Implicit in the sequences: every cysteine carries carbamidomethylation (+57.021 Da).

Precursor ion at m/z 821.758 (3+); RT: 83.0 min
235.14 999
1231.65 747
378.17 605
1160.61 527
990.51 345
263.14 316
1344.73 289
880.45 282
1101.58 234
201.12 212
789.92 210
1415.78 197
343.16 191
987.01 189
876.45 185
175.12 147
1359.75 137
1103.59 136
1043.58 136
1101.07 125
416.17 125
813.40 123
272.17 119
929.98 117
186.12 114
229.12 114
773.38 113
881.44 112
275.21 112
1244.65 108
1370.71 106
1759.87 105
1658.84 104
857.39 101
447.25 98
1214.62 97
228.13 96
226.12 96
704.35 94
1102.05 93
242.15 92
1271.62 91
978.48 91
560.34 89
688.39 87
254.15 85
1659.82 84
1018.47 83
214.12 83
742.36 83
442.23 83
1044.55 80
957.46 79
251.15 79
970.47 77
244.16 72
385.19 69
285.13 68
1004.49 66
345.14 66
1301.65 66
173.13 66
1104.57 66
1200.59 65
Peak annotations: VT-CO internal = 173.13, NV-CO internal = 186.12, VT internal = 201.12, NV internal = 214.12, IN internal = 228.13, DI internal = 229.12, a2 = 235.14, QL internal = 242.15, b2 = 263.14, y5-NH3 2+ = 272.17, y2 = 275.21, DIN internal = 343.16, TDQ internal = 345.14, b3 = 378.17, TDQA internal = 416.17, VDIN internal = 442.23, y4 = 447.25, y5 = 560.34, y6 = 688.39, b6 = 704.35, y8 = 876.45, y17 2+ = 880.45, y18 2+ = 929.98, y19-NH3 2+ = 978.48, y19 2+ = 987.01, y9 = 990.51, y21 2+ = 1101.07, y21 2+ M+1 = 1101.58, y10 = 1103.59, y11 = 1160.61, b11-H2O = 1214.62, y12 = 1231.65, y13 = 1344.73, y14 = 1415.78, y16 = 1658.84, y17 = 1759.87
Proposed peptide: YVDINVTDQAIAGLNGMQLGDKK - 99%
Elemental formula: C106H175N29O36S | Theoretical neutral mass: 2462.2475 Da | Explained intensity: 74% | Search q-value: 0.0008 | Protein: Splicing factor U2AF 65 kDa subunit (U2AF2, P26368) | Observed mass: 2462.252 Da | Cleavage: one end was not made by the enzyme | Residues the ladder does not order: Y1-V2, D8-Q9, G16-M17, G20-D21

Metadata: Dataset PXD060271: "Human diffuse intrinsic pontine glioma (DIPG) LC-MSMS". Species of origin: Homo sapiens. Conditions of this sample: material: cells; extract: anti-Flag immunoprecipitation. Digest: trypsin. Acquired on Q Exactive HF with HCD.